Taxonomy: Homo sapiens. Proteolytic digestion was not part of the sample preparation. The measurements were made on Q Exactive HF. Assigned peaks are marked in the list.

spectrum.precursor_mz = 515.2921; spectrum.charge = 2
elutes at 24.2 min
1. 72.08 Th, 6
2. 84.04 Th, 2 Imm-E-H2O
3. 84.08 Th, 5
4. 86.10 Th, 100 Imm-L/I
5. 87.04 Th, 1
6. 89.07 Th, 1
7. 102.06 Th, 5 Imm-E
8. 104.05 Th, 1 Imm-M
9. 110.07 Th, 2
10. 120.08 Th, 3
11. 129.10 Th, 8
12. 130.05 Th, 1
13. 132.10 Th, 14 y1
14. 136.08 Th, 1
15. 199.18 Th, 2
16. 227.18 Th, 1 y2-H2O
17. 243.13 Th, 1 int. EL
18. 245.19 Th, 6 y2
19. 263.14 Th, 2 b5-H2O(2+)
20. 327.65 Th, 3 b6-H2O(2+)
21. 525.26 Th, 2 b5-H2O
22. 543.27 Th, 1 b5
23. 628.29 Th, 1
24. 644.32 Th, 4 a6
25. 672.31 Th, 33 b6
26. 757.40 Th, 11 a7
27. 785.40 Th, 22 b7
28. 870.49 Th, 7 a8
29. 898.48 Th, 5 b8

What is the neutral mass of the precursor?
The expression (m/z − 1.00728) × 2 evaluates to 1028.570 Da.

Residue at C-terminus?
Leucine or isoleucine, L/I.

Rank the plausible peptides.
RMGPTELLI
ID confidence: 0.99

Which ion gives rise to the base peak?
For m/z 86.10, the assignment is Imm-L/I: the immonium ion of leucine or isoleucine.

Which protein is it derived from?
Fibrinogen beta chain (FGB, P02675), residues 334 to 342.

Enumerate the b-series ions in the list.
b5, b6, b7 and b8.

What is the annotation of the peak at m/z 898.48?
The peak at m/z 898.48 is b8: the first 8 residues (RMGPTELL), charge 1+.